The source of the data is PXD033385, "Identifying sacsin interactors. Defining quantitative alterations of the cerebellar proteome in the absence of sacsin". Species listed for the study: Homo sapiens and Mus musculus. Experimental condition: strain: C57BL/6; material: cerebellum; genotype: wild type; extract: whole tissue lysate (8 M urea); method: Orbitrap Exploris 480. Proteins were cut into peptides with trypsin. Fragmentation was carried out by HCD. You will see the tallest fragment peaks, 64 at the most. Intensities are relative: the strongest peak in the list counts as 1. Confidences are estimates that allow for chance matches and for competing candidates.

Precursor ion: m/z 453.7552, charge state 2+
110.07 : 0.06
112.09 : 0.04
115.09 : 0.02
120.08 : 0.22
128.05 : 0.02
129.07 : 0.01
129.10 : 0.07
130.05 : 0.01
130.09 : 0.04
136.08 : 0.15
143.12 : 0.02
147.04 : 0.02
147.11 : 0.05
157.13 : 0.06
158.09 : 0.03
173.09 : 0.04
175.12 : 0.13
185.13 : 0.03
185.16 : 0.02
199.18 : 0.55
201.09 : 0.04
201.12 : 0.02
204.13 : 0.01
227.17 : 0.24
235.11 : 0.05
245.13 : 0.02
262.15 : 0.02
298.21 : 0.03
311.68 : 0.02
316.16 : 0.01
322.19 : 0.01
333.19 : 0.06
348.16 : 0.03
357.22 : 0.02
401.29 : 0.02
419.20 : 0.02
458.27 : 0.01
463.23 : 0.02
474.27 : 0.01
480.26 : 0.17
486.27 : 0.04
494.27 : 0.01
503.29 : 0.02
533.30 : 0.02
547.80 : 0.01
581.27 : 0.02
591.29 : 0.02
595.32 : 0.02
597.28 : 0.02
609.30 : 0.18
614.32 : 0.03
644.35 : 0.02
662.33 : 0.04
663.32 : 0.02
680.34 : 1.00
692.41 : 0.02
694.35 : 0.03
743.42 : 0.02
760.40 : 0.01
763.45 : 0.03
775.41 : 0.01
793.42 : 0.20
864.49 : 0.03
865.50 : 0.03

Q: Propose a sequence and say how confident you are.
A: LLAEFASR, 0.99

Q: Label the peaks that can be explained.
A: immonium R-NH3 (112.09), immonium F (120.08), LA-CO internal (157.13), y1-NH3 (158.09), AE-CO internal (173.09), y1 (175.12), LA internal (185.13), a2 (199.18), AE internal (201.09), b2 (227.17), y2-NH3 (245.13), y2 (262.15), b3 (298.21), y3-NH3 (316.16), y3 (333.19), AEF internal (348.16), AEFA internal (419.20), y4-NH3 (463.23), y4 (480.26), y5-H2O (591.29), y5 (609.30), y6-H2O (662.33), y6 (680.34), y7-H2O (775.41), y7 (793.42)

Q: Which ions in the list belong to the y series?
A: y1, y2, y3, y4, y5, y6 and y7.

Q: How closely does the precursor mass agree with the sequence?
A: -1.3 ppm, based on a calculated m/z of 453.7558.

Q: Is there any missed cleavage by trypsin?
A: No site was missed.